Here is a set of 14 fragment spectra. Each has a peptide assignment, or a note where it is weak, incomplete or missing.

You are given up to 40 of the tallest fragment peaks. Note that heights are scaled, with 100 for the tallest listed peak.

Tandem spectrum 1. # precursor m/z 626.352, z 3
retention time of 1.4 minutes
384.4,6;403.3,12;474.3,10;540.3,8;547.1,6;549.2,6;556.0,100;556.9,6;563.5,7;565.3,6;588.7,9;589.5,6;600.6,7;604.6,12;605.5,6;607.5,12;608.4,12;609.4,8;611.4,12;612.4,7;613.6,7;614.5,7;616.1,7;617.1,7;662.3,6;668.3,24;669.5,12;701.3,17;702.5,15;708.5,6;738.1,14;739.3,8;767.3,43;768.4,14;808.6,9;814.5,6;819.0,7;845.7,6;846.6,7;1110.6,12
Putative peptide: (+42.01)-VVADIAGVPAQINIAEVR (fairly confident)
Share of listed intensity explained: 58%
Ions assigned: 403.3 y3+; 474.3 y4+; 701.3 y6+; 814.5 y7+; 1110.6 y10+; 556.0 y10++; 819.0 y16++; 540.3 b5+; 611.4 b6+; 668.3 b7+; 767.3 b8+; 588.7 b12++; 738.1 b15++; 768.4 b8+ 13C

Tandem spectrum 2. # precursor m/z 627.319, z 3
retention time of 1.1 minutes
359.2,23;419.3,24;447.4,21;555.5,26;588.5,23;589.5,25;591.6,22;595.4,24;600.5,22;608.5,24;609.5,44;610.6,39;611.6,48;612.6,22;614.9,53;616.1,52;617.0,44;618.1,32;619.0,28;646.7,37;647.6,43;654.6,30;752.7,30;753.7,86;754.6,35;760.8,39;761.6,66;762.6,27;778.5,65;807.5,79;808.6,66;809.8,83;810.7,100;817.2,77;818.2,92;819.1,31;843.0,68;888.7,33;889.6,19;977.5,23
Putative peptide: NM(+15.99)INVALNN(+0.98)GTLQHPVK (doubtful); alternatively NM(+15.99)INVALNNGTLQ(+0.98)HPVK (doubtful)
Ions assigned, assuming the first: 608.5 y5+; 611.6 y11++; 646.7 y12++; 753.7 y14++; 589.5 y16+++; 588.5 b5+; 818.2 b15++; 977.5 y9-NH3+

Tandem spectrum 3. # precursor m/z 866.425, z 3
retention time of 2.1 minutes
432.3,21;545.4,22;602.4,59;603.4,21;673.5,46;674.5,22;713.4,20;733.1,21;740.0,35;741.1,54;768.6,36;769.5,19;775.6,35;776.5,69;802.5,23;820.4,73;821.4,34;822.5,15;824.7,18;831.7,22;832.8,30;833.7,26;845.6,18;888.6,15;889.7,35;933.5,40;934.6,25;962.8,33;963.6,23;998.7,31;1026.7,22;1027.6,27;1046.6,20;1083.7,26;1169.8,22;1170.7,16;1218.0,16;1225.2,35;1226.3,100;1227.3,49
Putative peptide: FP(+15.99)DPAANPYLC(+57.02)FAALLM(+15.99)AGLDGIK (doubtful); alternatively FPDP(+15.99)AANPYLC(+57.02)FAALLM(+15.99)AGLDGIK (doubtful); alternatively FPDPAANP(+15.99)YLC(+57.02)FAALLM(+15.99)AGLDGIK (doubtful)
Ions assigned, assuming the first: 432.3 y4+; 545.4 y5+; 602.4 y6+; 673.5 y7+; 820.4 y8+; 933.5 y9+; 1046.6 y10+; 741.1 b13++; 776.5 b14++; 832.8 b15++; 889.7 b16++; 962.8 b17++; 998.7 b18++; 1083.7 b20++; 1169.8 b22++; 1226.3 b23++; 802.5 y8-H2O+; 603.4 y6+ 13C; 674.5 y7+ 13C; 821.4 y8+ 13C; 934.6 y9+ 13C

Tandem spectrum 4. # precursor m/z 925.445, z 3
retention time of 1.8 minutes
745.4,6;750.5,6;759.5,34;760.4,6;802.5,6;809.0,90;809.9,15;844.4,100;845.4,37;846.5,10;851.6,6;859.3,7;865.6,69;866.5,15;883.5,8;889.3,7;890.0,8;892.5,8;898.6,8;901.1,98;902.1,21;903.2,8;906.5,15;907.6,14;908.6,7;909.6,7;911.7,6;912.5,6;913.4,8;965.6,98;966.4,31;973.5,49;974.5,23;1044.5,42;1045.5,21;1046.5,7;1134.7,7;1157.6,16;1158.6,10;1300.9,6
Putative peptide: DHLLDELDHNWEVLAEPIQ(+0.98)TVMR (tentative); alternatively DHLLDELDHN(+0.98)WEVLAEPIQTVMR (doubtful); alternatively DHLLDELDHNWEVLAEPIQTVMR selected as M+1 (doubtful)
Ions assigned, assuming the first: 759.5 b12++; 809.0 b13++; 865.6 b14++; 901.1 b15++; 965.6 b16++; 1300.9 b22++; 750.5 b12-H2O++

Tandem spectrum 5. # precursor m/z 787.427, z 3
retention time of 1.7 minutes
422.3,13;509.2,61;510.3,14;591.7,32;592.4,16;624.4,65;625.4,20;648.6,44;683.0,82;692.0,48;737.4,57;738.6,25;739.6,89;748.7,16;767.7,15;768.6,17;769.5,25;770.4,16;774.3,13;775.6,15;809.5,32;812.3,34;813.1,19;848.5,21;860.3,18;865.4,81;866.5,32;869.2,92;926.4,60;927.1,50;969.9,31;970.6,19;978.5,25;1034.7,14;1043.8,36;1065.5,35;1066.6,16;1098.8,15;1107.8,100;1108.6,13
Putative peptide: RPQ(+0.98)VLDVPYLLSIQLDSFQK (fairly confident)
Share of listed intensity explained: 81%
Ions assigned: 422.3 y3+; 509.2 y4+; 624.4 y5+; 737.4 y6+; 865.4 y7+; 978.5 y8+; 1065.5 y9+; 809.5 b7+; 591.7 b10++; 648.6 b11++; 692.0 b12++; 748.7 b13++; 812.3 b14++; 869.2 b15++; 926.4 b16++; 969.9 b17++; 1043.8 b18++; 1107.8 b19++; 767.7 y13-H2O++; 683.0 b12-H2O++; 739.6 b13-H2O++; 1034.7 b18-H2O++; 1098.8 b19-H2O++; 510.3 y4+ 13C; 625.4 y5+ 13C; 866.5 y7+ 13C; 1066.6 y9+ 13C

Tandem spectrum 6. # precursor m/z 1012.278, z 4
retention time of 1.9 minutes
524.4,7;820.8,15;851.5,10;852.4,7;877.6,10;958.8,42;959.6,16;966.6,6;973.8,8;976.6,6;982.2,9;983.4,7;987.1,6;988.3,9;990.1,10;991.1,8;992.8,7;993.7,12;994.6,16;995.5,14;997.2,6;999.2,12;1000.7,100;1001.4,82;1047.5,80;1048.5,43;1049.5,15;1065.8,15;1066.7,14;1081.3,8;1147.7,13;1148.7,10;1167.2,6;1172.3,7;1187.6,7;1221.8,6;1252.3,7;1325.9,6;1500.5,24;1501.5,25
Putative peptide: no peptide assigned

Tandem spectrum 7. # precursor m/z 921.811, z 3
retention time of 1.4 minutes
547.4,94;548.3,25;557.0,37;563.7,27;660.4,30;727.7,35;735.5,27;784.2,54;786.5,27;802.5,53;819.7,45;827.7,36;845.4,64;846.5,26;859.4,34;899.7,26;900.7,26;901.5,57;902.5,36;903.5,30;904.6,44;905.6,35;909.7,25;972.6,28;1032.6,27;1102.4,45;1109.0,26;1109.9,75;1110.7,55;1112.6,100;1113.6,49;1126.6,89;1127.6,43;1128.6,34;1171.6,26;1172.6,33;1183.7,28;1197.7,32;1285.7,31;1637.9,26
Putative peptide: FAGDLGQLVAAQNPALAQ(-17.03)VAGQIPSDTK (doubtful)
Ions assigned: 547.4 y5+; 660.4 y6+; 845.4 y8+; 1126.6 y11+; 563.7 y11++; 1197.7 y12+; 1102.4 y22++; 802.5 b8+; 901.5 b9+; 972.6 b10+; 1171.6 b12+; 1285.7 b13+; 727.7 b15++; 784.2 b16++; 1637.9 b17+; 819.7 b17++; 1109.0 b23++; 548.3 y5+ 13C; 846.5 y8+ 13C; 902.5 b9+ 13C; 1127.6 y11+ 13C

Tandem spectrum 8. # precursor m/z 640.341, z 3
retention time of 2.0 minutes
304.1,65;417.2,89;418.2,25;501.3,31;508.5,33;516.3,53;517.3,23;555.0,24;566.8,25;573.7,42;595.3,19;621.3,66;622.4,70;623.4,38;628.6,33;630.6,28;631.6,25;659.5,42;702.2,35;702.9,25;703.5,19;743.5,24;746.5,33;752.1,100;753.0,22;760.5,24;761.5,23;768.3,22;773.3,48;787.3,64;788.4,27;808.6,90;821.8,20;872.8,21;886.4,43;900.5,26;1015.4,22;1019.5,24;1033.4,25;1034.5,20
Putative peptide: FEINE(+14.02)LSSVIQEVLER (doubtful); alternatively FEINELSSVIQE(+14.02)VLER (doubtful); alternatively FE(+14.02)INELSSVIQEVLER (doubtful)
Ions assigned, assuming the first: 304.1 y2+; 417.2 y3+; 516.3 y4+; 773.3 y6+; 821.8 y14++; 1033.4 b9+; 573.7 b10++; 702.2 b12++; 752.1 b13++; 808.6 b14++; 872.8 b15++; 886.4 y7+ or y15++; 418.2 y3+ 13C; 1034.5 b9+ 13C

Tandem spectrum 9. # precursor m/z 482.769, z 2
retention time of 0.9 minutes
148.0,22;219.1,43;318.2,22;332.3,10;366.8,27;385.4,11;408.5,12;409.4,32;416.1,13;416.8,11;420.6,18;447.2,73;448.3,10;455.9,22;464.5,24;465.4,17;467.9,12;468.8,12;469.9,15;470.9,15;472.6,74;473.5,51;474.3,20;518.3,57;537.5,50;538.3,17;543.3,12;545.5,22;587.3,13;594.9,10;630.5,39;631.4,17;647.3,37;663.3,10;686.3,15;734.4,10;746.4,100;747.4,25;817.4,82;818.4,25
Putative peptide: (+42.01)-KYISIVAE (leaning)
Ions assigned: 148.0 y1+; 219.1 y2+; 318.2 y3+; 518.3 y5+; 631.4 y6+; 447.2 b3+; 647.3 b5+; 746.4 b6+; 817.4 b7+; 409.4 b7++; 448.3 b3+ 13C; 747.4 b6+ 13C; 818.4 b7+ 13C

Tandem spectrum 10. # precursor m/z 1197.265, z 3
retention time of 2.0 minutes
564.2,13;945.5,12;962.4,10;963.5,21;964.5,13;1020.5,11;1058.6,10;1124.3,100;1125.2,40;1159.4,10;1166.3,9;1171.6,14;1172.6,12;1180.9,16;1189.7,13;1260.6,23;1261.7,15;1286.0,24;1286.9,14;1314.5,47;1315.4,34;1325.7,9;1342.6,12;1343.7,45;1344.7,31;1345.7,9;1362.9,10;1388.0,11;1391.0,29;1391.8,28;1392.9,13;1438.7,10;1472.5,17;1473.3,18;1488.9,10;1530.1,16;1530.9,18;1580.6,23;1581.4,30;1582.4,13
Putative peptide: ASQN(+0.98)TIEAFGPLLPEFLGGSADLAPSNLTLWSGSK (tentative); alternatively ASQ(+0.98)NTIEAFGPLLPEFLGGSADLAPSNLTLWSGSK (doubtful)
Ions assigned, assuming the first: 564.2 y5+; 1189.7 y11+; 1260.6 y12+; 1488.9 y14+; 1124.3 y22++; 1180.9 y23++; 1286.0 y25++; 1314.5 y26++; 1388.0 y27++; 1020.5 b10+; 1343.7 b13+; 945.5 b9-H2O+; 1325.7 b13-H2O+; 963.5 b9+ or b19-H2O++; 1171.6 y11-H2O+ or y23-H2O++; 1261.7 y12+ 13C; 1344.7 b13+ 13C

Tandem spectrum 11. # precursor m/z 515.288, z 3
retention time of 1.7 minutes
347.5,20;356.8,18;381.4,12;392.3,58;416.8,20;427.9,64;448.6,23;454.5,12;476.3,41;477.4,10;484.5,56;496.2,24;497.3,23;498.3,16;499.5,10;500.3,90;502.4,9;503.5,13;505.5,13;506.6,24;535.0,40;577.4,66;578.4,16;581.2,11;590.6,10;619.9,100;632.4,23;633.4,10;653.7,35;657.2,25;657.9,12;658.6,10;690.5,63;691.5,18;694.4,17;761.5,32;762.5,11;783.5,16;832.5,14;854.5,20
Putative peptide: (+26.02)-AALESTLAAITESLK (tentative)
Ions assigned: 476.3 y4+; 577.4 y5+; 690.5 y6+; 761.5 y7+; 381.4 y7++; 832.5 y8+; 416.8 y8++; 356.8 b7++; 783.5 b8+; 392.3 b8++; 854.5 b9+; 427.9 b9++; 484.5 b10++; 535.0 b11++; 694.4 b7-H2O+; 590.6 b12-H2O++; 477.4 y4+ 13C; 578.4 y5+ 13C; 691.5 y6+ 13C; 762.5 y7+ 13C

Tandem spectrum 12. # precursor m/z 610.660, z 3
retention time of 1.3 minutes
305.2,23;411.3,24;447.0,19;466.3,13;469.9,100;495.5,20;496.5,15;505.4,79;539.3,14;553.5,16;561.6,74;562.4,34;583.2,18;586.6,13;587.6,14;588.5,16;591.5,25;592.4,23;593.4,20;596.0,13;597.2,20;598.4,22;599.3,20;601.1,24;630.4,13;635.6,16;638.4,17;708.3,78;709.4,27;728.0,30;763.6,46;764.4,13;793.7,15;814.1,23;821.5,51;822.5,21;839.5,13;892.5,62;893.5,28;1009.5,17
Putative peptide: (+26.02)-EAAIQVSNVAIFNAATGK (leaning)
Ions assigned: 305.2 y3+; 708.3 y7+; 821.5 y8+; 892.5 y9+; 447.0 y9++; 553.5 y11++; 597.2 y12++; 539.3 b5+; 638.4 b6+; 839.5 b8+; 469.9 b9++; 1009.5 b10+; 505.4 b10++; 635.6 b12++; 728.0 b14++; 763.6 b15++; 814.1 b16++; 411.3 b4+ or y8++; 561.6 b11++ or y6+; 709.4 y7+ 13C; 822.5 y8+ 13C; 893.5 y9+ 13C

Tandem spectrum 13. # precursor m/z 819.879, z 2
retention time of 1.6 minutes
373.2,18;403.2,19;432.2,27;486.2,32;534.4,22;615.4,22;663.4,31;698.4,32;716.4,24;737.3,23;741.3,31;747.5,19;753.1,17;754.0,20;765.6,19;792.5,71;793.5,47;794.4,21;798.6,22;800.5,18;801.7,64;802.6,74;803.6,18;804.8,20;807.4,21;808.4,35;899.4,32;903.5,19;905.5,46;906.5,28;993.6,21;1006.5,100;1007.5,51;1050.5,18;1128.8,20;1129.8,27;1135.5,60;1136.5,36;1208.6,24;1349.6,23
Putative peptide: EC(+57.02)TLETLEEMLE(+14.02)K (fairly confident)
Share of listed intensity explained: 51%
Ions assigned: 403.2 y3+; 534.4 y4+; 663.4 y5+; 792.5 y6+; 905.5 y7+; 1006.5 y8+; 1135.5 y9+; 373.2 b3-H2O+; 486.2 b4-H2O+; 615.4 b5-H2O+; 716.4 b6-H2O+; 1208.6 a10+; 1349.6 b11+ or y11+; 793.5 y6+ 13C; 906.5 y7+ 13C; 1007.5 y8+ 13C; 1136.5 y9+ 13C

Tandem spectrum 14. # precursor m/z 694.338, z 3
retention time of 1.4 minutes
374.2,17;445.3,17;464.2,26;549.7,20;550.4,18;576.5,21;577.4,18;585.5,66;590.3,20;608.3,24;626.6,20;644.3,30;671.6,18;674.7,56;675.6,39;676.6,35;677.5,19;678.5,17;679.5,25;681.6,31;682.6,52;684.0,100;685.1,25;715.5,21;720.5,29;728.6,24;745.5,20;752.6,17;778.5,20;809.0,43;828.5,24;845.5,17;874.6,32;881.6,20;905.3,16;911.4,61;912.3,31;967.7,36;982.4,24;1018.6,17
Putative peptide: GHNYSLEALLAGNYLMADK selected as M+1 (leaning)
Ions assigned: 464.2 y4+; 911.4 y8+; 982.4 y9+; 549.7 b10++; 585.5 b11++; 809.0 b15++; 874.6 b16++; 967.7 b18++; 576.5 b11-H2O++; 752.6 b14++ or y14-H2O++; 912.3 y8+ 13C

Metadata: Proteolysis: trypsin. Measurements were performed with LTQ Orbitrap Velos as the instrument. Low-resolution MS/MS; allow 0.5 m/z on fragment masses.